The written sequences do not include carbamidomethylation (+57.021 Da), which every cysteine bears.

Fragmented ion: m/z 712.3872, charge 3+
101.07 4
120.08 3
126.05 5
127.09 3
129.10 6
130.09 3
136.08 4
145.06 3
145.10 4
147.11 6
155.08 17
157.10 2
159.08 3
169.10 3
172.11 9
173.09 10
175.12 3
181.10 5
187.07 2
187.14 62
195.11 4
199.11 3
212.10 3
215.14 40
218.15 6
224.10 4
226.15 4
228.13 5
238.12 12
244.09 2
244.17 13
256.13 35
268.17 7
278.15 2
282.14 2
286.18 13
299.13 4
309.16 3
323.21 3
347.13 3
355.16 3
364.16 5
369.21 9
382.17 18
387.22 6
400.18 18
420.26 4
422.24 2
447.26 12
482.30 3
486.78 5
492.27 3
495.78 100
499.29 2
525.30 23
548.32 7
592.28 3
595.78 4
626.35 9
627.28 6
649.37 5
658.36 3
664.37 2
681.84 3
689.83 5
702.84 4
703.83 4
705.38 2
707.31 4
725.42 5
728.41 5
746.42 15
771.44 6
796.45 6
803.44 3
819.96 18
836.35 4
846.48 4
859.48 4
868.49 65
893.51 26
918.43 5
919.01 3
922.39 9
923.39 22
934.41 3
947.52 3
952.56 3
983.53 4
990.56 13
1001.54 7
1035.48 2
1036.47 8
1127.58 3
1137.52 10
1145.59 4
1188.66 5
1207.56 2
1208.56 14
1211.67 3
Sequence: GSPGTPPPKGAPTPPAVTPPSPK, 99%
Elemental formula: C97H155N25O29; Theoretical neutral mass: 2134.1423 Da; Intensity explained: 58%; Bonds covered: 15 of 22; Source protein: Nascent polypeptide-associated complex subunit alpha, muscle-specific form (NACA, E9PAV3); Position in protein: 1322-1344; Protein's organism: Homo sapiens; Observed mass: 2134.140 Da; Order not fixed by the main ion series: G1-S2, P8-A11, P12-T13, P19-S21
Annotated peaks: 495.78 y10^2, 868.49 y18^2, 256.13 PGT internal, 893.51 y9, 525.30 y5, 382.17 b5-H2O, 819.96 y17^2, 400.18 b5, 155.08 PG internal, 990.56 y10, 244.17 y2, 238.12 PGT-H2O internal, 447.26 y9^2, 626.35 y6, 369.21 PAVT internal, 268.17 PAV internal, 548.32 PPPKGA internal, 147.11 y1, 771.44 y16^2, 129.10 y1-H2O, 796.45 y8, 181.10 TP-H2O internal, 1188.66 y12, 486.78 y10-H2O^2, 725.42 y7, 420.26 PPPK internal, 1145.59 b13, 195.11 PP internal, 224.10 b3-H2O, 226.15 y2-H2O, 859.48 y18-H2O^2, 299.13 b4, 1127.58 b13-H2O, 919.01 y19^2, 199.11 TP internal, 159.08 GT internal, 323.21 PPK internal, 947.52 y20^2, 169.10 AP internal, 145.06 b2, 130.09 y1-NH3, 127.09 PG-CO internal, 282.14 PPS internal, 664.37 y21^3, 157.10 y3-H2O^2

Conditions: Origin (species): Homo sapiens. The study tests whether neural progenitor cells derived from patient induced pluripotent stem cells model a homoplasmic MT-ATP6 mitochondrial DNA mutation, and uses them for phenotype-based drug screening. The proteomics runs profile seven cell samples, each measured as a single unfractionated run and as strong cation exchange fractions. Sample conditions: method: strong cation exchange fractionation; extract: strong cation exchange peptide fraction; fraction: SCX fraction 3. Protease used: trypsin. The experiment used HCD for fragmentation.